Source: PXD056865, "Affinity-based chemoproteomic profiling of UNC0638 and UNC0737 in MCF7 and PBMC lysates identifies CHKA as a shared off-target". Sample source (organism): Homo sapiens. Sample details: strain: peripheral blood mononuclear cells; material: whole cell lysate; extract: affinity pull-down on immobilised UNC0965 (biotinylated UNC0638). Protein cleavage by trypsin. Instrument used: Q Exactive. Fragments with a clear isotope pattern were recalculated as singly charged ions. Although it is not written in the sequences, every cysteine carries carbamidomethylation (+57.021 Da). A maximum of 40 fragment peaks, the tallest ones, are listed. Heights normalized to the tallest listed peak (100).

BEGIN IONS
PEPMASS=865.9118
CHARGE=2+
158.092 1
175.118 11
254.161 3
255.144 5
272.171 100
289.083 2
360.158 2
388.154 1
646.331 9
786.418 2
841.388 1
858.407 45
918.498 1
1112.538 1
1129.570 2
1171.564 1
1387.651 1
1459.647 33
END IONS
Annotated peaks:
- y2, 272.171
- b12, 1459.647
- y1, 175.118
- y2-NH3, 255.144
- y2-H2O, 254.161
- a3, 360.158
- b2, 289.083
- y9, 1129.570
- y9-NH3, 1112.538
- b3, 388.154
- y1-NH3, 158.092
Best candidate: (ac)-MDVVDPDIFNRDPR (0.90)
Modifications: acetylation on the N-terminus
Molecular formula: C74H115N21O25S
Matched intensity: 73%
Bonds covered: 5 of 13
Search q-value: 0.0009
Protein's organism: Homo sapiens
Measured neutral mass: 1729.809 Da
Residues the ladder does not order: M1-D2, V4-D5, P6-D12